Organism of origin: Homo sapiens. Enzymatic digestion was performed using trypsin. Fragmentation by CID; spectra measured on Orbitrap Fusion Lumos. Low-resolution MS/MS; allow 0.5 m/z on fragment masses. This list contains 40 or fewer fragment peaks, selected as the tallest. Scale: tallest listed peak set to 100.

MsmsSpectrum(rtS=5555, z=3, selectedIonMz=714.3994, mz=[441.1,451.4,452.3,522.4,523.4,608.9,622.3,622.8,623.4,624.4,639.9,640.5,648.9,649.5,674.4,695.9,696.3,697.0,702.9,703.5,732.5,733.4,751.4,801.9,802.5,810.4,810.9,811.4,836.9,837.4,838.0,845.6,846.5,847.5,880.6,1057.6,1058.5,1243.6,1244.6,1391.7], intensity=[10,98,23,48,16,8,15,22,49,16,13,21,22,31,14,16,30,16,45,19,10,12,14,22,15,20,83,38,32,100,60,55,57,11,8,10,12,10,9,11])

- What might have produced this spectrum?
  (tmtpro)-LANELPDWFQTAK(tmtpro) (0.99)

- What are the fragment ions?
  451.4: y1; 452.3: y1 M+1; 522.4: y2; 523.4: y2 M+1; 622.8: b8^2; 623.4: y3; 624.4: y3 M+1; 639.9: y8-H2O^2; 648.9: y8^2; 695.9: b9^2; 732.5: b4; 733.4: y4-H2O; 751.4: y4; 810.4: b11^2; 836.9: b12-H2O^2; 845.6: b5; 880.6: y5-H2O; 1057.6: b7; 1243.6: b8; 1244.6: b8 M+1

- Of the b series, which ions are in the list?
  b4, b5, b7, b8, b9 and b11.

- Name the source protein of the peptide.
  Tight junction protein 2 (TJP2, Q9UDY2), residues 747 to 759.